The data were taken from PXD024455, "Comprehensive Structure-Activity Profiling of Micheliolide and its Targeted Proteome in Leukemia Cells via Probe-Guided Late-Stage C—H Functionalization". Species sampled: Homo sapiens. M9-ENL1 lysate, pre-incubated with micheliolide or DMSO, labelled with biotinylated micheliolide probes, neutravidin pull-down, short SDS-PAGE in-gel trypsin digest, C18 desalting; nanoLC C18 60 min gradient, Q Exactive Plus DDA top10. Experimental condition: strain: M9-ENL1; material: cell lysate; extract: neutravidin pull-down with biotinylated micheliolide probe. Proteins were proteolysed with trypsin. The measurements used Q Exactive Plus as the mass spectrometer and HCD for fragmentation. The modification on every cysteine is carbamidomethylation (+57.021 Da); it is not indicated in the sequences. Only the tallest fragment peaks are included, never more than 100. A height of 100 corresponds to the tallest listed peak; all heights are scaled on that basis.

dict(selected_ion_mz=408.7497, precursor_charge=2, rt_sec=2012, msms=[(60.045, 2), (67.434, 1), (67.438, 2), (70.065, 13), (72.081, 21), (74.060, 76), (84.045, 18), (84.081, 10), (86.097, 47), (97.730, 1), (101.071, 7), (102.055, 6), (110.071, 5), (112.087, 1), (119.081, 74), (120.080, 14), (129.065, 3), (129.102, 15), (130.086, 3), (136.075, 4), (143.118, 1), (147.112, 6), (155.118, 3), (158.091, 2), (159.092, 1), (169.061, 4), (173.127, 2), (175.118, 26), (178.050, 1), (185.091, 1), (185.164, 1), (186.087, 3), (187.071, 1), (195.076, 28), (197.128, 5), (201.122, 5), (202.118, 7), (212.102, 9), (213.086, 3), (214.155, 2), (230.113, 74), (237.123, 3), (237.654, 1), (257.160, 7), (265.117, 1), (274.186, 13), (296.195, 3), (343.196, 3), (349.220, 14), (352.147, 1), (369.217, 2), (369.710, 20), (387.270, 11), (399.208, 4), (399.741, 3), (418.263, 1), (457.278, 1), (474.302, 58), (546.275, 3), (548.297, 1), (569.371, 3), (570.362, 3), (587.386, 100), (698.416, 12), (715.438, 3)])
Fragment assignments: imm S (60.045), imm V (72.081), a1 (74.060), imm Q-NH3 (84.045), imm L/I (86.097), imm Q (101.071), imm R-NH3 (112.087), y1-NH3 (158.091), internal IS-CO (173.127), y1 (175.118), internal IS (201.122), a2 (202.118), b2-H2O (212.102), b2-NH3 (213.086), b2 (230.113), y4^2+ (237.654), y2-NH3 (257.160), y2 (274.186), b3 (343.196), y6-H2O^2+ (349.220), y3 (387.270), precursor-H2O^2+ (399.741), y4-NH3 (457.278), y4 (474.302), y5-H2O (569.371), y5-NH3 (570.362), y5 (587.386), y6-NH3 (698.416), y6 (715.438)
ID: TQISLVR
Match confidence: 99%
PTMs: none
Precursor mass error: -2.0 ppm
Backbone bonds with an ion: 6 of 6
Protein match: DNA-directed RNA polymerase II subunit RPB2 (POLR2B, P30876)
Location: 1144-1150
Precursor neutral mass: 815.485 Da
Order not shown by the fragments: none